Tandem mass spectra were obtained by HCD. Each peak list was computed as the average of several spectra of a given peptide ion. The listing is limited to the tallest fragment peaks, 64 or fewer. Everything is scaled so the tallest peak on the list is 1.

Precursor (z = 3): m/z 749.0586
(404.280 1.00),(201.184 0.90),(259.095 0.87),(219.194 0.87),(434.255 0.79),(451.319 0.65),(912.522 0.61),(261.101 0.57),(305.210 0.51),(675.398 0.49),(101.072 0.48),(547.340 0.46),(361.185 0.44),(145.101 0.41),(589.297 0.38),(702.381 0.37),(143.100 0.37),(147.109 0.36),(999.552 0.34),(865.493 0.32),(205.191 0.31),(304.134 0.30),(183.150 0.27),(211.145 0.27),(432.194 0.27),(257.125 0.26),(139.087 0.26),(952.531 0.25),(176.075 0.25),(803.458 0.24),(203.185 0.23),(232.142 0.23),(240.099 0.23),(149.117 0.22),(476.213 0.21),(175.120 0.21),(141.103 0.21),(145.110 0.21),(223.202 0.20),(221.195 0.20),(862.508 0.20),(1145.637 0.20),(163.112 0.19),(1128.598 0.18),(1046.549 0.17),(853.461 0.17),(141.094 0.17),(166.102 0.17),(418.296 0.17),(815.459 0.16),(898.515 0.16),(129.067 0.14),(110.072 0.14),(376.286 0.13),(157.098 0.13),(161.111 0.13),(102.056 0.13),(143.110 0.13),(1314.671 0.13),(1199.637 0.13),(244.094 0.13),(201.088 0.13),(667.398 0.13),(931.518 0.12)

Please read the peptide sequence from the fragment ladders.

The neutral mass is 2244.154 Da for the 3+ precursor at m/z 749.0586.

Reading the y ions from the C-terminus, with water plus a proton (19.018) as the start:
y1 175.120: +156.102 = R
y2 232.142: +57.022 = G
y3 361.185: +129.043 = E
y4 476.213: +115.028 = D
y5 589.297: +113.084 = L/I
y6 702.381: +113.084 = L/I
y7 815.459: +113.078 = L/I
y8 912.522: +97.063 = P
y9 999.552: +87.030 = S
y10 1128.598: +129.046 = E
y11 1199.637: +71.039 = A
y12 1314.671: +115.034 = D
Gap between the last y ion and the whole peptide (MH+): 930.49 = a gap, left open

b ladder, read from the N-terminal end, beginning with a proton (1.007):
b1 434.255: +433.248 = E with the terminal +304.21
b2 547.340: +113.085 = L/I
b3 675.398: +128.058 = Q
b4 803.458: +128.060 = Q
b5 931.518: +128.060 = Q
b6 1046.549: +115.031 = D

The matching sequence is (itraq8)-ELQQQDAESPLIIDEGR, which has a calculated mass of 2244.154 Da. Note that the steps do not separate L from I.

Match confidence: secure, 99%
Fragment assignments:
101.072 immonium Q
102.056 immonium E
175.120 y1
232.142 y2
305.210 whole tag
361.185 y3
434.255 b1
476.213 y4
547.340 b2
589.297 y5
675.398 b3
702.381 y6
803.458 b4
815.459 y7
912.522 y8
931.518 b5
999.552 y9
1046.549 b6
1128.598 y10
1199.637 y11
1314.671 y12